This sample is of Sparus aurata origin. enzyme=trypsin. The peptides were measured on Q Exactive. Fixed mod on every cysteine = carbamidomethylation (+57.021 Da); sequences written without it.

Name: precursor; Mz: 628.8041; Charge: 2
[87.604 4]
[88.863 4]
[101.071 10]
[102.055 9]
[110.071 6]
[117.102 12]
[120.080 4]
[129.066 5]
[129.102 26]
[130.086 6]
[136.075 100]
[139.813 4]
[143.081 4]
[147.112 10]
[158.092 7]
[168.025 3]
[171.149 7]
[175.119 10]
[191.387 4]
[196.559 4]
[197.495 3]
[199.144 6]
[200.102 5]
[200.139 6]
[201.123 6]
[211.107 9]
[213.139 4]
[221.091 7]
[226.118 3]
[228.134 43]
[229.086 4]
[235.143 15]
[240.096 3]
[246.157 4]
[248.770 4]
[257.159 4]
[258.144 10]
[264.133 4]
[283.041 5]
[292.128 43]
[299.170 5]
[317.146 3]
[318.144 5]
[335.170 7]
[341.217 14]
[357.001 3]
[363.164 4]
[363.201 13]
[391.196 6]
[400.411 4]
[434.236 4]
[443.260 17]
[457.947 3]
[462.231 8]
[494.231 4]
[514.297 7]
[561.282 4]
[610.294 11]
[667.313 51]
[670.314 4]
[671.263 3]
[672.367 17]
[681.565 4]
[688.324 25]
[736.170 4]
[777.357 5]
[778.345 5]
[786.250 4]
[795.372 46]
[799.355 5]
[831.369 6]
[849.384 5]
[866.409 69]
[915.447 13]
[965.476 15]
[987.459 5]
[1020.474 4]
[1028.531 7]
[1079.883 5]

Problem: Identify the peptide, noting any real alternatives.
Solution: AGYVAQGSNYAR, 0.99

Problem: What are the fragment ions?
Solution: 101.071 a2, 129.066 b2, 136.075 Imm-Y, 158.092 y1-NH3, 175.119 y1, 200.102 int(AQ), 221.091 int(GY), 246.157 y2, 264.133 a3, 292.128 b3, 299.170 int(VAQ), 363.201 a4, 391.196 b4, 434.236 a5, 462.231 b5, 610.294 y5, 667.313 y6, 777.357 y7-H2O, 778.345 y7-NH3, 795.372 y7, 849.384 y8-NH3, 866.409 y8, 965.476 y9

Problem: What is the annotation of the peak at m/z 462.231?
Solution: At m/z 462.231 the ion is b5, which denotes the first 5 residues (AGYVA), charge 1+.

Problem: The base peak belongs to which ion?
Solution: For m/z 136.075, the assignment is Imm-Y: the immonium ion of tyrosine.